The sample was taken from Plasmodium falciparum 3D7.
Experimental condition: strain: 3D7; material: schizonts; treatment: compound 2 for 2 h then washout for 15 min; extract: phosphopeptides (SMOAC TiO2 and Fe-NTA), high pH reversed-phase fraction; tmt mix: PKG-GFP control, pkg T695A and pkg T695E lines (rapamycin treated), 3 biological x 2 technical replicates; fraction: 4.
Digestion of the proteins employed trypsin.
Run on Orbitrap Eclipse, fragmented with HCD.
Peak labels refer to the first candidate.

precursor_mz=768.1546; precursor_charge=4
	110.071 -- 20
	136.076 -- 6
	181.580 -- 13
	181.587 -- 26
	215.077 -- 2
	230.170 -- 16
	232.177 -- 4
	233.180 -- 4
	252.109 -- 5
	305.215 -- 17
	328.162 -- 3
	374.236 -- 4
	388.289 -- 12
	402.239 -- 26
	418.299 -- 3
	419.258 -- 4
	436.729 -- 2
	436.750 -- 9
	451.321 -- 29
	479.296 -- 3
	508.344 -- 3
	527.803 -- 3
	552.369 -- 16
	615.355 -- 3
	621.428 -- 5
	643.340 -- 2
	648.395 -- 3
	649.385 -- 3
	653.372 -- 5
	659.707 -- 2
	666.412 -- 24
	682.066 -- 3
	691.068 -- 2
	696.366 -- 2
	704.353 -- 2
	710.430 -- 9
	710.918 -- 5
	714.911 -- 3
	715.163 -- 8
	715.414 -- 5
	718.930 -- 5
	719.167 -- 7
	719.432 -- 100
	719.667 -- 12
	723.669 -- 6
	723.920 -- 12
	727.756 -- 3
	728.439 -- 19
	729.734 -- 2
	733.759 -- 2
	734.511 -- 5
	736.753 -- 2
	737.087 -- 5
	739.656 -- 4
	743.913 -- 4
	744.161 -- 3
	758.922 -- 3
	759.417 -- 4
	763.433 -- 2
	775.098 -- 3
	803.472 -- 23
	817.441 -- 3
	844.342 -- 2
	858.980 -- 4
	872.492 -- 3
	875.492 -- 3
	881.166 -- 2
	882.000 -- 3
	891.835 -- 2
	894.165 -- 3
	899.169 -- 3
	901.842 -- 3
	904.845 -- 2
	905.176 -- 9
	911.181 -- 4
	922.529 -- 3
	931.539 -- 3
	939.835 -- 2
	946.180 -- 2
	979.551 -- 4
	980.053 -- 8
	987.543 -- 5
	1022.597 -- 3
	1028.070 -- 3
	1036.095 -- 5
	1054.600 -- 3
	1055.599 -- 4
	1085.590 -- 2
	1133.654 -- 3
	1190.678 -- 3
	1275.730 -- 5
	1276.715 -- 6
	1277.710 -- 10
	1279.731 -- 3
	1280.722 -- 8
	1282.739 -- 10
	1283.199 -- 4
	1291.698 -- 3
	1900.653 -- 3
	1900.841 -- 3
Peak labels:
| m/z | ion |
|---|---|
| 451.321 | y1 +K[+304.2071] |
| 552.369 | y2 +T |
| 666.412 | y3 +N |
| 418.299 | b1 +[+304.2071]-I |
| 803.472 | b4 +RND |
| 402.239 | b4 2+ |
| 648.395 | y3-H2O |
| 649.385 | y3-NH3 |
| 872.492 | b5-H3PO4 |
| 436.750 | b5-H3PO4 2+ |
| 110.071 | immonium H |
| 305.215 | cleaved tag |
Sequence: [+304.2071]-IRNDS[+79.9663]LS[+79.9663]IK[+304.2071]EDNIHNTK[+304.2071] (90%)
Mods: a TMTpro tag on the N-terminus, phosphorylation on S5, phosphorylation on S7, a TMTpro tag on K9 and a TMTpro tag on K17
Formula: C107[13C]21H218N30[15N]6O45P2
Error: +0.5 ppm
Bond coverage: 5 of 16
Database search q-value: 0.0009
Protein match: Uncharacterized protein (PF3D7_0825000, C0H4X7)
Taxon: Plasmodium falciparum
Order not fixed by the main ion series: R2-D4, S5-H14